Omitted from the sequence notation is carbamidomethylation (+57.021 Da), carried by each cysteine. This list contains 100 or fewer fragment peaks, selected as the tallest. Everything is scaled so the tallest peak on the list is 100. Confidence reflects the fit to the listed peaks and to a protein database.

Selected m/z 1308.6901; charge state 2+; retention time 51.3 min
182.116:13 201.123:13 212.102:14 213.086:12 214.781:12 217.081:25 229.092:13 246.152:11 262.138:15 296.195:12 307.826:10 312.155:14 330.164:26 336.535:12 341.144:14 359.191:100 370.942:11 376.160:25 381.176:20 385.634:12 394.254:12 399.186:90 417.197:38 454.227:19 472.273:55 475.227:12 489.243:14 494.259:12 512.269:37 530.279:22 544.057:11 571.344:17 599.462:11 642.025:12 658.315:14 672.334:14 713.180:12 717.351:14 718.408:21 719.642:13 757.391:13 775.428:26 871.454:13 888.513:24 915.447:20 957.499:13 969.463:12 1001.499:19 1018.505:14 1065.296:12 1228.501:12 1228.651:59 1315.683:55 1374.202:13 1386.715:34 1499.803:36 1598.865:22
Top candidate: SELSIINNFVIASPNELGFVLPDK
Posterior probability: 0.99
Modified residues: none
Intensity explained: 72%
Backbone bonds with an ion: 17 of 23
Protein: WavE lipopolysaccharide synthesis (Fjoh_0346, A5FN41)
Species: Flavobacterium johnsoniae
Precursor neutral mass: 2615.366 Da
Residues the ladder does not order: S1-E2, I6-N8, P14-E16, D23-K24
Matched peaks:
ion	m/z
internal LS	201.123
internal PN	212.102
internal PD	213.086
b2	217.081
internal NN	229.092
y2	262.138
b3-H2O	312.155
b3	330.164
internal PNE	341.144
y3	359.191
internal NNF	376.160
b4-H2O	399.186
b4	417.197
internal PNEL	454.227
y4	472.273
internal NNFV	475.227
internal INNF	489.243
b5-H2O	512.269
b5	530.279
y5	571.344
internal PNELGF	658.315
y6	718.408
y7	775.428
b8	871.454
y8	888.513
b9	1018.505
y11	1228.651
y12	1315.683
y13	1386.715
y14	1499.803
y15	1598.865

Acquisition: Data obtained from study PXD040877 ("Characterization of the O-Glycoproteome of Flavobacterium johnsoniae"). The sample was prepared from Flavobacterium johnsoniae UW101. Conditions of this sample: strain: UW101; material: soluble fraction; extract: SDS-PAGE gel bands, trypsin digest. enzyme=trypsin. Instrument: Orbitrap Fusion Lumos.